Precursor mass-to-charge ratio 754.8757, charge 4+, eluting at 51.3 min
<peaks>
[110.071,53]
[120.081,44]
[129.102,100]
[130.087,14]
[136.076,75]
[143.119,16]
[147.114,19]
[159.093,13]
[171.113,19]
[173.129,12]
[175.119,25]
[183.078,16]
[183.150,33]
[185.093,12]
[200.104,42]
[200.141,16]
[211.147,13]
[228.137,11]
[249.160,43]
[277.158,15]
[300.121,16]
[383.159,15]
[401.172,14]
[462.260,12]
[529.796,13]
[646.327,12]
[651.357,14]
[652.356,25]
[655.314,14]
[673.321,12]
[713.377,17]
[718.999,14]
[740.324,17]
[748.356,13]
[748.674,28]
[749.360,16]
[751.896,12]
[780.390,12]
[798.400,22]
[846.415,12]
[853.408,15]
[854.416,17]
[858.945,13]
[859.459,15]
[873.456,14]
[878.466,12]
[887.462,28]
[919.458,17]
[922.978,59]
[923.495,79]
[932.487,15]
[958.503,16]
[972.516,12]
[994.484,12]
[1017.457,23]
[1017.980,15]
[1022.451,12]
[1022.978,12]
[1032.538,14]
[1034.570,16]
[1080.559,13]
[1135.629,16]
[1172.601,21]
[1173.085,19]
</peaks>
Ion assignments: 147.11 y1 | 1034.57 y9 | 1135.63 y10 | 751.90 y13++ | 858.95 y15++ | 887.46 y16++ | 922.98 y17++ | 972.52 y18++ | 1080.56 y20++ | 1172.60 y22++ | 200.10 b2 | 673.32 b7 | 129.10 y1-H2O | 130.09 y1-NH3 | 200.14 y3-NH3++ | 878.47 y16-H2O++ | 183.08 b2-NH3 | 655.31 b7-H2O | 228.14 VAG internal | 300.12 PSD internal | 401.17 PSDT internal | 110.07 Imm-H | 120.08 Imm-F
Call: AQGESSIPSDTVAGTLETHTGDIADFIRK
Estimated probability: 90%
Mods: none | Molecular formula: C128H206N36O48 | Precursor error: -1.6 ppm | Intensity explained: 41% | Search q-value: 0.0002 | Observed mass: 3015.474 Da

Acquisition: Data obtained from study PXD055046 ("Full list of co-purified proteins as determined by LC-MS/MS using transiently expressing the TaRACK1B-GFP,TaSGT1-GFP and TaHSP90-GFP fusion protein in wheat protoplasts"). The sample originates from Triticum aestivum. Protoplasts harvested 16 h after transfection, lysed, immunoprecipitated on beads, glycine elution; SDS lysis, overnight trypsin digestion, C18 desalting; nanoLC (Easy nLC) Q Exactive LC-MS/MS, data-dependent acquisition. Conditions of this sample: material: protoplasts; genotype: transient expression of TaSGT1-GFP; treatment: bait TaSGT1-GFP; time: 16 h after transfection; extract: immunoprecipitation eluate. The digesting enzyme was trypsin. The fragments were produced by HCD.